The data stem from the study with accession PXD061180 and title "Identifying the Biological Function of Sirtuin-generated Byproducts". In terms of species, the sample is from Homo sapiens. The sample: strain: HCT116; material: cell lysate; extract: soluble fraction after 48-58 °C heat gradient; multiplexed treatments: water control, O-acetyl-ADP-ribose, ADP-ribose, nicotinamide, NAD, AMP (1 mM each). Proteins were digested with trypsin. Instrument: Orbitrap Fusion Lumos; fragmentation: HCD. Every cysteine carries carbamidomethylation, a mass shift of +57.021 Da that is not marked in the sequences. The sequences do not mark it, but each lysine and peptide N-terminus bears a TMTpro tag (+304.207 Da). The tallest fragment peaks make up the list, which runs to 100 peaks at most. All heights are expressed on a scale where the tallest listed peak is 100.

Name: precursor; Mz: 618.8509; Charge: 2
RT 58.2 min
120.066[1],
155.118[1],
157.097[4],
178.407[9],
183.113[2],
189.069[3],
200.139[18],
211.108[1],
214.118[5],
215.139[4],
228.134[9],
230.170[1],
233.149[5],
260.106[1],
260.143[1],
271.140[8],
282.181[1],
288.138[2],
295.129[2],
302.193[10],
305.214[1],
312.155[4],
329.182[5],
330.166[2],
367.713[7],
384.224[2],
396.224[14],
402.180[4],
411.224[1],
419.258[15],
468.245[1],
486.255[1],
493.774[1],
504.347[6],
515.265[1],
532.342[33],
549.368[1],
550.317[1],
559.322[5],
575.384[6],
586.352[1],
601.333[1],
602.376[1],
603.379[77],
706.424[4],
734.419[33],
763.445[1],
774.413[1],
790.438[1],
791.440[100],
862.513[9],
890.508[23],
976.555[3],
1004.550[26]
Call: NLAMGVNLT
Estimated confidence: confident
Mods: only the fixed ones; Elemental formula: C47[13C]7H94N12[15N]2O16S; Monoisotopic mass: 1235.6868 Da; Matched intensity: 85%; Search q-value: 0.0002; Source protein: Proliferating cell nuclear antigen (PCNA, P12004); Protein positions: 65-73; Protein's organism: Homo sapiens; Neutral mass: 1235.687 Da; Cleavage: one end was not made by the enzyme
Assigned peaks:
- y1, 120.066
- int GV, 157.097
- int MG, 189.069
- int NL-CO, 200.139
- int VN, 214.118
- y2-H2O, 215.139
- int NL, 228.134
- y2, 233.149
- int AMG, 260.106
- int GVN, 271.140
- int MGV, 288.138
- cleaved tag, 305.214
- y3-H2O, 329.182
- y3-NH3, 330.166
- int GVNL, 384.224
- int MGVN, 402.180
- b1, 419.258
- y5-NH3, 486.255
- a2, 504.347
- b2, 532.342
- a3, 575.384
- b3-NH3, 586.352
- b3, 603.379
- a4, 706.424
- b4, 734.419
- a5, 763.445
- b5-NH3, 774.413
- b5, 791.440
- a6, 862.513
- b6, 890.508
- a7, 976.555
- b7, 1004.550